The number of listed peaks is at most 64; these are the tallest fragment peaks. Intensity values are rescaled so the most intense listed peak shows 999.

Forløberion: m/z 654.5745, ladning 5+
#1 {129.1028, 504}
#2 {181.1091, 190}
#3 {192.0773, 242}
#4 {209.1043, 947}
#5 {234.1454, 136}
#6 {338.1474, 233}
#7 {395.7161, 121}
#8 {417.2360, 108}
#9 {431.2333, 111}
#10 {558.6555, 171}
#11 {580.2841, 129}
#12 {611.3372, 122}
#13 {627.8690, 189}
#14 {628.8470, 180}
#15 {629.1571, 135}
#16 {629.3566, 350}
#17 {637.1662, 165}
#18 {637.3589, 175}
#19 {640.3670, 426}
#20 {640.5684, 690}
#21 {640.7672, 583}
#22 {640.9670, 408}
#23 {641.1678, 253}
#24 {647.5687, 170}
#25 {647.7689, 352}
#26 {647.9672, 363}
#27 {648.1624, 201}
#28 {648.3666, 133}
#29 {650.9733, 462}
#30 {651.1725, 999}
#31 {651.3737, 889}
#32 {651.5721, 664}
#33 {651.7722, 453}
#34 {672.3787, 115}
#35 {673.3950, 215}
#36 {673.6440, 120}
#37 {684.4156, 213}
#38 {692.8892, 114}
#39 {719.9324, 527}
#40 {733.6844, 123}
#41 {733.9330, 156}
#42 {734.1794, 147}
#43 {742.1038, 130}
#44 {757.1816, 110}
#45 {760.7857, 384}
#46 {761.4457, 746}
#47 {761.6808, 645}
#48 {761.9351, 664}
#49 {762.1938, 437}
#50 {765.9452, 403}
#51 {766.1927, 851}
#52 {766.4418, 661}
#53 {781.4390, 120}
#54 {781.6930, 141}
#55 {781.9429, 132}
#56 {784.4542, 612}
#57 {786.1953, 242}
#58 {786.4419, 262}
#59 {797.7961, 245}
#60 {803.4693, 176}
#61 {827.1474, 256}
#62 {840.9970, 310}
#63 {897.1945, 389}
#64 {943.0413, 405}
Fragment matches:
234.1454,y2+
672.3787,y5+
627.8690,y10++
684.4156,y11++
719.9324,y12++
784.4542,y13++
840.9970,y14++
943.0413,y16++
760.7857,y20+++
803.4693,y21+++
827.1474,y22+++
897.1945,y24+++
640.3670,y28^5
209.1043,b2+
338.1474,b3+
580.2841,b5+
395.7161,b7++
431.2333,b8++
628.8470,b12++
692.8892,b13++
129.1028,y1-H2O+
181.1091,a2+
650.9733,precursor-H2O^5
651.1725,precursor-NH3^5
640.5684,y28^5 M+1
640.7672,y28^5 M+2
640.9670,y28^5 M+3
651.3737,precursor-NH3^5 M+1
651.5721,precursor-NH3^5 M+2
651.7722,precursor-NH3^5 M+3
Peptide call: AHENKPLAQGPLKGFLEALGRLQKKFYSK [0.99]
Monoisotopic mass: 3267.8244 Da
Intensity explained: 55%
Bond coverage: 16 of 28
Organism: Homo sapiens

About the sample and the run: The sample is from Homo sapiens. Cleavage enzyme: trypsin. The fragments were produced by HCD.